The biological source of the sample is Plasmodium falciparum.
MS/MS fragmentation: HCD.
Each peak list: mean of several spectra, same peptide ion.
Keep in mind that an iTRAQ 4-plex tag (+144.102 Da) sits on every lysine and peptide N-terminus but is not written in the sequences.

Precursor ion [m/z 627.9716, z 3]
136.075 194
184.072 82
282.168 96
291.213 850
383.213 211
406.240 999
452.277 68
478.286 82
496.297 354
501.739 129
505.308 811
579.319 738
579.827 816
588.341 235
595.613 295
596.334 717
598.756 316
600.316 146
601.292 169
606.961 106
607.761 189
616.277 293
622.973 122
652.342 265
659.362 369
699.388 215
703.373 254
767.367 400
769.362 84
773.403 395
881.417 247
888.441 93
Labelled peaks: 136.075: imm Y, 282.168: b1, 291.213: y1, 383.213: b2, 406.240: y2, 478.286: b3-H2O, 496.297: b3, 505.308: y3, 588.341: y4-CH4SO, 652.342: y4, 659.362: b4, 703.373: y5-CH4SO, 767.367: y5, 773.403: b5, 881.417: y6
Likeliest peptide: HTLYNNNNDM(ox)VDK
Probability: 0.99
Order not fixed by the main ion series: none